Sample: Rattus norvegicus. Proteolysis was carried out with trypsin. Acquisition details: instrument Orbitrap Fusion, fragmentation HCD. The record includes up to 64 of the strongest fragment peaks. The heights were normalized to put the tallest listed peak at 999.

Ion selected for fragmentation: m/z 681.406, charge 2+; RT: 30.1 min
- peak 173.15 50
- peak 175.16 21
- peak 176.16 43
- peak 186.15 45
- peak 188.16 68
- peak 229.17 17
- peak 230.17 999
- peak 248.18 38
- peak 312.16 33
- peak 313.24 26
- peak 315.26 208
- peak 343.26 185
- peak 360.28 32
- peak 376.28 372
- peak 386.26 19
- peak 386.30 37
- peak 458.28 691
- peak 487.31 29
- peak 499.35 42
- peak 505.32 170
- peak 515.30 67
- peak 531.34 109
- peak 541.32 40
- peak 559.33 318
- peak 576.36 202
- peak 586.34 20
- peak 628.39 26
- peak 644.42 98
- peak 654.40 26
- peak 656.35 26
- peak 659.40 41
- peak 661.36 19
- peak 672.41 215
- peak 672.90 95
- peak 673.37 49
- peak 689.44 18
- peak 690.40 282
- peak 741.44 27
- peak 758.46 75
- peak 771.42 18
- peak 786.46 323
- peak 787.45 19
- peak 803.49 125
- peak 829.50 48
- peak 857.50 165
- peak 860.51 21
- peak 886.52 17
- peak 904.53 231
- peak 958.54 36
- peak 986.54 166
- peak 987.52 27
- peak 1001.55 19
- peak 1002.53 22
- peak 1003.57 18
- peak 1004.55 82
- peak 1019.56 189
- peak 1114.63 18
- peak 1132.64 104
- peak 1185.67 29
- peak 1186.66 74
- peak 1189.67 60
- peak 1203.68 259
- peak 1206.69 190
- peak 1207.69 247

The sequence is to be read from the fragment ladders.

At charge 2+, a precursor m/z of 681.406 gives a neutral mass of 1360.797 Da.

y fragments, read from the C-terminus, starting with one water and one proton (19.018):
y1 376.28: +357.26 = K(+229.16)
y2 505.32: +129.04 = E
y3 576.36: +71.04 = A
y4 690.40: +114.04 = N
y5 803.49: +113.09 = L/I
y6 904.53: +101.04 = T
y7 1019.56: +115.03 = D
Gap between the last y ion and the whole peptide (MH+): 342.24 = L/I with the terminal +229.16

From a start of one proton (1.007), the b ions read from the N-terminal end:
b1 343.26: +342.25 = L/I with the terminal +229.16
b2 458.28: +115.02 = D
b3 559.33: +101.05 = T
b4 672.41: +113.08 = L/I
b5 786.46: +114.05 = N
b6 857.50: +71.04 = A
b7 986.54: +129.04 = E
Last b ion to MH+ minus water: 357.25 = K(+229.16)

Assigned peptide (tmt)-LDTLNAEK(tmt), theoretical mass 1360.797 Da. The ladders do not distinguish L from I.

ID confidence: secure
Marked peaks: 230.17 = cleaved tag, 315.26 = a1, 343.26 = b1, 376.28 = y1, 458.28 = b2, 487.31 = y2-H2O, 505.32 = y2, 531.34 = a3, 541.32 = b3-H2O, 559.33 = b3, 576.36 = y3, 644.42 = a4, 654.40 = b4-H2O, 672.41 = b4, 672.90 = p-NH3++, 673.37 = y4-NH3, 690.40 = y4, 758.46 = a5, 786.46 = b5, 803.49 = y5, 829.50 = a6, 857.50 = b6, 886.52 = y6-H2O, 904.53 = y6, 958.54 = a7, 986.54 = b7, 1001.55 = y7-H2O, 1002.53 = y7-NH3, 1019.56 = y7